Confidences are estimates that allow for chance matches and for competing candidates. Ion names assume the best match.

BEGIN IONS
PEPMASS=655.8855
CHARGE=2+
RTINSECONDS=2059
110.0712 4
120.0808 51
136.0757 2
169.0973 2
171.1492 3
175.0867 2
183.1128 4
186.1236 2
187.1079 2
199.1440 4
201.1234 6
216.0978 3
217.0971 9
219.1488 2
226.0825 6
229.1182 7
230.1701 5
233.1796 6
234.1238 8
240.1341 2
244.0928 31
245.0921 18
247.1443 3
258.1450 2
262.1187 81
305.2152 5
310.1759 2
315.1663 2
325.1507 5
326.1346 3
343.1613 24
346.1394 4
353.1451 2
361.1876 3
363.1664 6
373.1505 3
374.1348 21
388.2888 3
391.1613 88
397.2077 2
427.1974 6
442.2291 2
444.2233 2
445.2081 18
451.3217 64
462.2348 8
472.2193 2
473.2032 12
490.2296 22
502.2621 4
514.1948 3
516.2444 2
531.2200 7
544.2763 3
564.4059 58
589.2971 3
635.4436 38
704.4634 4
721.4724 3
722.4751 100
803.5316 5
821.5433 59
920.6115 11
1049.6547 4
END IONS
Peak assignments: 722.4751 y4; 391.1613 b3; 262.1187 b2; 451.3217 y1; 821.5433 y5; 564.4059 y2; 120.0808 imm. F; 635.4436 y3; 244.0928 internal-NE; 343.1613 internal-NEV; 490.2296 b4; 374.1348 b3-NH3; 245.0921 b2-NH3; 473.2032 b4-NH3; 920.6115 y6; 462.2348 a4; 234.1238 a2; 229.1182 internal-EV; 201.1234 internal-EV-CO; 226.0825 internal-NE-H2O; 363.1664 a3; 325.1507 internal-NEV-H2O; 803.5316 y5-H2O; 305.2152 tag ion; 704.4634 y4-H2O; 199.1440 internal-VV; 1049.6547 y7; 373.1505 b3-H2O; 171.1492 internal-VV-CO; 589.2971 b5; 216.0978 internal-NE-CO; 240.1341 internal-VSA-H2O; 442.2291 internal-NEVV; 187.1079 internal-VS; 169.0973 internal-VS-H2O; 472.2193 b4-H2O; 258.1450 internal-VSA
Peptide call: FNEVVSALK[TMTpro]
Certainty: very strong, 99%
Modified residues: a TMTpro tag on K9; Molecular formula: C54[13C]7H100N12[15N]2O17; Error: -0.1 ppm; Explained intensity: 88%; Bonds covered: 7 of 8; Protein: Unconventional myosin-VI (Myo6, Q64331); Position in protein: 853-861; Organism: Mus musculus; Measured neutral mass: 1309.756 Da; Residues the ladder does not order: F1-N2

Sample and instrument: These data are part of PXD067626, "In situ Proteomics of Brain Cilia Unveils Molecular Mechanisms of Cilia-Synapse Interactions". Taxonomy: Mus musculus. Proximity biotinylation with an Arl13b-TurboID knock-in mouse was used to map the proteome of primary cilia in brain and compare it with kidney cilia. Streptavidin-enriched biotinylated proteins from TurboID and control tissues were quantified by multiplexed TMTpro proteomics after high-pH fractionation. Experimental condition: extract: streptavidin-enriched biotinylated proteins; fraction: fraction 5. Enzymatic digestion was performed using trypsin. The method of fragmentation was HCD.